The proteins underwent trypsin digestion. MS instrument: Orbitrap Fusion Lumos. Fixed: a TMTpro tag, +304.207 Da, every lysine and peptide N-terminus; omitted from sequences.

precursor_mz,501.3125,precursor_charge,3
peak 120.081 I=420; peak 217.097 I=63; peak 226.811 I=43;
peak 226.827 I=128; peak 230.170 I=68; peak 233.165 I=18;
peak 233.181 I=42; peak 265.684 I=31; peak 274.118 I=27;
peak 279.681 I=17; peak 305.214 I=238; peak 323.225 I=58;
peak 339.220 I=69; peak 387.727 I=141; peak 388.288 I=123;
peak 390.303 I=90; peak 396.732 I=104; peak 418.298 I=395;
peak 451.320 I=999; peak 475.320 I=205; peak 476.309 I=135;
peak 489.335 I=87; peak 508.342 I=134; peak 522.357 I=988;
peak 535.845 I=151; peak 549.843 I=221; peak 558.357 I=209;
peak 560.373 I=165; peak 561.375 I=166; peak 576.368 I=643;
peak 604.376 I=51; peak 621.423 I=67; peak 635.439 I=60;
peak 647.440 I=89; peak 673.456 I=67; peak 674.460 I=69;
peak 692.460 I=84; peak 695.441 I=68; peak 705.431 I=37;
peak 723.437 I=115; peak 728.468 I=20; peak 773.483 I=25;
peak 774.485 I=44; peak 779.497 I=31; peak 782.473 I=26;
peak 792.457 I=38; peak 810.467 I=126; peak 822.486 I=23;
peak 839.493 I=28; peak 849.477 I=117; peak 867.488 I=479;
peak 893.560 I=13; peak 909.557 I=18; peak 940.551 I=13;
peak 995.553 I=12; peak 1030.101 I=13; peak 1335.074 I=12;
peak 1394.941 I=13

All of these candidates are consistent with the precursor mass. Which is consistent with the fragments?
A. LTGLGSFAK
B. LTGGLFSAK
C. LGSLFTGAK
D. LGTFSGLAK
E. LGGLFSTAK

D fits best.

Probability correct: 99%
Ions assigned: 120.081 [F immonium], 305.214 [tag ion], 390.303 [a1], 418.298 [b1], 451.320 [y1], 475.320 [b2], 522.357 [y2], 558.357 [b3-H2O], 576.368 [b3], 635.439 [y3], 692.460 [y4], 695.441 [a4], 705.431 [b4-H2O], 723.437 [b4], 779.497 [y5], 782.473 [a5], 792.457 [b5-H2O], 810.467 [b5], 839.493 [a6], 849.477 [b6-H2O], 867.488 [b6]